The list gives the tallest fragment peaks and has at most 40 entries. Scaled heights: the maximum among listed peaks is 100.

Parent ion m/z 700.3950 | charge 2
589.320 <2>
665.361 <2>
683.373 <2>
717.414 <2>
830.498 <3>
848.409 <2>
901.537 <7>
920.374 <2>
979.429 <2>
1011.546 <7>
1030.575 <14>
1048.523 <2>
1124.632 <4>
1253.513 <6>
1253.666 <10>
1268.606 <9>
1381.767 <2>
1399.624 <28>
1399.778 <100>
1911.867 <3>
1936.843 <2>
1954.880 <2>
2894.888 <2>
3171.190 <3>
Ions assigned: y5 (589.320) | y6 (717.414) | y7 (830.498) | y8 (901.537) | y9 (1030.575) | b8 (683.373) | b11 (1011.546) | b12 (1124.632) | b13 (1253.666) | b8-H2O (665.361) | parent (1399.778)
Possible peptides:
- AGAGIEALKAELEK - 99%
Modified residues: none
Monoisotopic mass: 1398.7718 Da
Mass error: +2.6 ppm
Share of listed intensity explained: 71%
Backbone bonds with an ion: 8 of 13
Protein match: Small ribosomal subunit protein uS3 (rpsC, Q18CG5)
Order not shown by the fragments: A1-I5, A10-E11

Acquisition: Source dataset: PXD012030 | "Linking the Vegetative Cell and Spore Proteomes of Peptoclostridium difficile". The sample under study is from Clostridioides difficile 630. Proteins were proteolysed with trypsin.